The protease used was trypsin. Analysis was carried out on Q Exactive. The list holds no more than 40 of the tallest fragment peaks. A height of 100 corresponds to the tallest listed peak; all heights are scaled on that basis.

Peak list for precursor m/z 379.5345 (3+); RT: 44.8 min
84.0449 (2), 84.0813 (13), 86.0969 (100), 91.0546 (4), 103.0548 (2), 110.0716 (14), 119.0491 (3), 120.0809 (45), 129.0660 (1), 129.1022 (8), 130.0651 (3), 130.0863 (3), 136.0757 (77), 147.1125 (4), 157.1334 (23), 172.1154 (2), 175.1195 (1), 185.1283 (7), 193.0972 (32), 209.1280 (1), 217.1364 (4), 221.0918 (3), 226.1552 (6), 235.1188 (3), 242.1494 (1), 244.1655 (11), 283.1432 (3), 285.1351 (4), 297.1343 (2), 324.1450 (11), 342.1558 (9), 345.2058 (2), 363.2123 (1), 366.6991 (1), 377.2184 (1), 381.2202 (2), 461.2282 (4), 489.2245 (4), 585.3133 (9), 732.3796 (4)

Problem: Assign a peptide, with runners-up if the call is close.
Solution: LAGYFGFHPK
Confidence in the match: high, 99%
Lower-ranked matches: nothing close

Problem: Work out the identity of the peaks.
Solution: immonium K-NH3 at 84.0813, immonium L/I at 86.0969, immonium H at 110.0716, immonium F at 120.0809, int. AG at 129.0660, y1-H2O at 129.1022, y1-NH3 at 130.0863, immonium Y at 136.0757, y1 at 147.1125, a2 at 157.1334, b2 at 185.1283, int. GY-CO at 193.0972, int. GY at 221.0918, y2-H2O at 226.1552, int. HP at 235.1188, b3 at 242.1494, y2 at 244.1655, int. FH at 285.1351, int. GFH at 342.1558, y3-H2O at 363.2123, y3 at 381.2202, int. FGFH at 489.2245, y5 at 585.3133, y6 at 732.3796